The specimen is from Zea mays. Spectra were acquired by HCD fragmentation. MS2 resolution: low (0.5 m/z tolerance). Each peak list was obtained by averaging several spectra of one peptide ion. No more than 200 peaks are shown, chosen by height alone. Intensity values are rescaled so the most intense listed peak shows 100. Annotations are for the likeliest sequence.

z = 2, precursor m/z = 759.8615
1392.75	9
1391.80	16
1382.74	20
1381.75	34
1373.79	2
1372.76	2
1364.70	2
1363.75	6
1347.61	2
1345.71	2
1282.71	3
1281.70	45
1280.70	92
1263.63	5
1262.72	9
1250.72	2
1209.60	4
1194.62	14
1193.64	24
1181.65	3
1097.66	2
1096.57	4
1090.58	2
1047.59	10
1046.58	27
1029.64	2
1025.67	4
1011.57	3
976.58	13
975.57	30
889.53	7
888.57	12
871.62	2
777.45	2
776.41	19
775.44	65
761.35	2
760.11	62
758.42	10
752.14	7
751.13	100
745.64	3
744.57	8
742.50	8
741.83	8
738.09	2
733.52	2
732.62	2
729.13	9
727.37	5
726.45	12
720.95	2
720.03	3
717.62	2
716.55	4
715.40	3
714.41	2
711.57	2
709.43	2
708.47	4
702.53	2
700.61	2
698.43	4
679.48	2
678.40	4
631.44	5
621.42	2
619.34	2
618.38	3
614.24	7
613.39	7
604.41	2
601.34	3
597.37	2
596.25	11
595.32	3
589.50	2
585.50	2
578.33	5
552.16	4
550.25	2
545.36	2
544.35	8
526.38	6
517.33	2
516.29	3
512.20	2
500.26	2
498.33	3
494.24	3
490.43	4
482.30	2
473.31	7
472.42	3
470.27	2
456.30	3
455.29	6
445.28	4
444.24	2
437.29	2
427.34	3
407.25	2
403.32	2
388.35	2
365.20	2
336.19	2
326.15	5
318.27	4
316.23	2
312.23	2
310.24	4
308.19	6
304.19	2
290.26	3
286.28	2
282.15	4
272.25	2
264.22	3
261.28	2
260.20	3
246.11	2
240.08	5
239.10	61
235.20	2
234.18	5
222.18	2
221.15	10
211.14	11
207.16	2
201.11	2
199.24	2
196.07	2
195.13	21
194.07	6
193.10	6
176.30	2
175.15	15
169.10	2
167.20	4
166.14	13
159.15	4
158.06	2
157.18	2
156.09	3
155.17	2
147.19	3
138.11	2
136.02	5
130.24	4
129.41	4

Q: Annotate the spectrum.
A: 175.15 y1 +R, 304.19 y2 +E, 490.43 y3 +W, 678.40 y5 +GM, 775.44 y6 +P, 888.57 y7 +L, 975.57 y8 +S, 1046.58 y9 +A, 1193.64 y10 +F, 1280.70 y11 +S, 1381.75 y12 +T, 239.10 b2 +HT, 326.15 b3 +S, 544.35 b5 +FA, 631.44 b6 +S, 744.57 b7 +L, 1262.72 y11-H2O, 1363.75 y12-H2O, 221.15 b2-H2O, 308.19 b3-H2O, 455.29 b4-H2O, 526.38 b5-H2O, 613.39 b6-H2O, 726.45 b7-H2O, 1011.57 b10-H2O, 211.14 a2, 445.28 a4, 516.29 a5, 751.13 p-H2O 2+, 159.15 imm(W), 545.36 b5 isotope, 679.48 y5 isotope, 727.37 b7-H2O isotope, 745.64 b7 isotope, 776.41 y6 isotope, 889.53 y7 isotope, 976.58 y8 isotope, 1047.59 y9 isotope, 1194.62 y10 isotope, 1281.70 y11 isotope, 1382.74 y12 isotope

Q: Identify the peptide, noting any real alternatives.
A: HTSFASLPGMWER
Est. probability: 99%

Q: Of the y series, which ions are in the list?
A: y1, y2, y3, y5, y6, y7, y8, y9, y10, y11 and y12.

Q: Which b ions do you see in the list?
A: b2, b3, b5, b6 and b7.

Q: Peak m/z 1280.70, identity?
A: The peak at m/z 1280.70 is the ion y11, which here means the last 11 residues (SFASLPGMWER), charge 1+.

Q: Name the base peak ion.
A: The ion p-H2O 2+ gives the peak at m/z 751.13; it corresponds to the whole peptide after loss of water.